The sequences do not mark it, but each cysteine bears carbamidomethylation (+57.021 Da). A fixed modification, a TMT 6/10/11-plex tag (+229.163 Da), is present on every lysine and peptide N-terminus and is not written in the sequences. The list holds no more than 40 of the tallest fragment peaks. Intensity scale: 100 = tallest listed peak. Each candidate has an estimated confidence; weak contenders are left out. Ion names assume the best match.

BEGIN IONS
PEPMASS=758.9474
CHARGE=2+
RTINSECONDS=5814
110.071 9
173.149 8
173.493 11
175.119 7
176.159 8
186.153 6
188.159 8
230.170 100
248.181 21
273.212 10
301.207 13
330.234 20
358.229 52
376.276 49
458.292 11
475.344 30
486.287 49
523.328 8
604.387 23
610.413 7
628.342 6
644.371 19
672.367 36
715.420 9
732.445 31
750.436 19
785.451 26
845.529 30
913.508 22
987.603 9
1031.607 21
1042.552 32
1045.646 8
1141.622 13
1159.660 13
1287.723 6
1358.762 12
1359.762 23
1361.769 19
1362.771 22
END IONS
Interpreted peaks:
tag ion: 230.170
a1: 330.234
b1: 358.229
y1: 376.276
a2: 458.292
y2: 475.344
b2: 486.287
y3: 604.387
a3: 644.371
b3: 672.367
y4-NH3: 715.420
y4: 732.445
precursor-NH3++: 750.436
b4: 785.451
y5: 845.529
b5: 913.508
y6: 1031.607
b6: 1042.552
b7: 1141.622
y7: 1159.660
Top candidate: QQWLQEVK
Chance of being right: 99%
Molecular formula: C64[13C]8H115N15[15N]2O18 | Share of listed intensity explained: 73% | Bond coverage: 7 of 7 | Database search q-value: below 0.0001 | Order not shown by the fragments: none

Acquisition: Sample organism: Sus scrofa domesticus. The sample: strain: Large White; material: myocardial tissue. Proteins were proteolysed with trypsin. Peptides were fragmented with HCD and the spectra were recorded on Orbitrap Fusion.